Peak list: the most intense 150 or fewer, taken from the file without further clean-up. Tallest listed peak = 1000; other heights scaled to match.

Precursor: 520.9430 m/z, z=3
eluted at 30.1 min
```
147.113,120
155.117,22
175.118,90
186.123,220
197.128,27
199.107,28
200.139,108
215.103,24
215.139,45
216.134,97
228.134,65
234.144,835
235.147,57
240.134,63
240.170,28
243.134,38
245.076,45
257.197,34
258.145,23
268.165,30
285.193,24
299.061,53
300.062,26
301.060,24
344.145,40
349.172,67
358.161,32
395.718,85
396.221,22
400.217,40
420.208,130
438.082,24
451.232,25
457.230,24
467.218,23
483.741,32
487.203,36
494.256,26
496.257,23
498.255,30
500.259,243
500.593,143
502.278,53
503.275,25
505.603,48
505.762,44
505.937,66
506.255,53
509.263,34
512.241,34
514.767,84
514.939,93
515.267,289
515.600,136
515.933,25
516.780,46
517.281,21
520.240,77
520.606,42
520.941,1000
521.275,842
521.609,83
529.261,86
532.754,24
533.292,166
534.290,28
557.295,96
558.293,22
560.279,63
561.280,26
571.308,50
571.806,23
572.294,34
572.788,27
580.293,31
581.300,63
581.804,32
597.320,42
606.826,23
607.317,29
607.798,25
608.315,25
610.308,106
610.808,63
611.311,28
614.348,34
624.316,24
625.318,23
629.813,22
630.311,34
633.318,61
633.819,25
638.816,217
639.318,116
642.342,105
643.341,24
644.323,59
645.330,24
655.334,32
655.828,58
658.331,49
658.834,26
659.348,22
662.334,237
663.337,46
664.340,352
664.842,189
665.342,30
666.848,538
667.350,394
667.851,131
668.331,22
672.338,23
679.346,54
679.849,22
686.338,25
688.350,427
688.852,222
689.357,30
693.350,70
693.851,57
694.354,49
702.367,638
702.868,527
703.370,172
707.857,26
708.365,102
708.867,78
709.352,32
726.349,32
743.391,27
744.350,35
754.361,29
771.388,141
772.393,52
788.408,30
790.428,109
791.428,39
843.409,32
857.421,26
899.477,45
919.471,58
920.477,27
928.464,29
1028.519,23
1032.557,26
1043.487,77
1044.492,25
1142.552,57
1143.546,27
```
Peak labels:
  147.113 y_1
  186.123 b_1
  215.103 internal VD
  215.139 internal EL-CO
  216.134 y_2-H2O
  234.144 y_2
  235.147 y_2 isotope
  243.134 internal EL
  245.076 internal DE
  257.197 a_2
  258.145 y_5-H2O^2
  268.165 b_2-NH3
  285.193 b_2
  344.145 internal VDE
  349.172 y_3
  358.161 internal DEL
  395.718 y_7^2
  396.221 y_7^2 isotope
  400.217 b_3
  420.208 y_4
  451.232 y_8-H2O^2
  457.230 internal VDEL
  487.203 internal DELE
  505.762 b_8-H2O^2
  506.255 b_8-NH3^2
  514.767 b_8^2
  514.939 p-H2O^3
  515.267 p-NH3^3
  515.600 p-NH3^3 isotope
  515.933 p-NH3^3 2nd isotope
  516.780 y_9^2
  517.281 y_9^2 isotope
  520.941 p^3
  521.275 p^3 isotope
  521.609 p^3 2nd isotope
  529.261 b_4
  533.292 y_5
  534.290 y_5 isotope
  571.308 b_9^2
  571.806 b_9^2 isotope
  572.294 y_10-H2O^2
  572.788 y_10-NH3^2
  581.300 y_10^2
  581.804 y_10^2 isotope
  606.826 b_10^2
  614.348 a_5
  629.813 y_11-H2O^2
  638.816 y_11^2
  639.318 y_11^2 isotope
  642.342 b_5
  643.341 b_5 isotope
  644.323 y_6-H2O
  645.330 y_6-H2O isotope
  655.334 b_11-H2O^2
  655.828 b_11-NH3^2
  662.334 y_6
  663.337 y_6 isotope
  664.340 b_11^2
  664.842 b_11^2 isotope
  665.342 b_11^2 2nd isotope
  679.346 y_12-H2O^2
  679.849 y_12-H2O^2 isotope
  688.350 y_12^2
  688.852 y_12^2 isotope
  689.357 y_12^2 2nd isotope
  707.857 b_12^2
  743.391 a_6
  754.361 b_6-NH3
  771.388 b_6
  772.393 b_6 isotope
  790.428 y_7
  791.428 y_7 isotope
  899.477 b_7
  919.471 y_8
  920.477 y_8 isotope
  1028.519 b_8
  1032.557 y_9
Best candidate: [+57.0215]-KVDELEKEIADSK (65%); else K[+57.0215]VDELEKEIADSK (25%)
Protein's organism: Arabidopsis thaliana; Observed mass: 1559.807 Da

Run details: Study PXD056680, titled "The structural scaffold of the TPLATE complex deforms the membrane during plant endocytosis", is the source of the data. The biological source of the sample is Arabidopsis thaliana. Enzymatic digestion was performed using trypsin.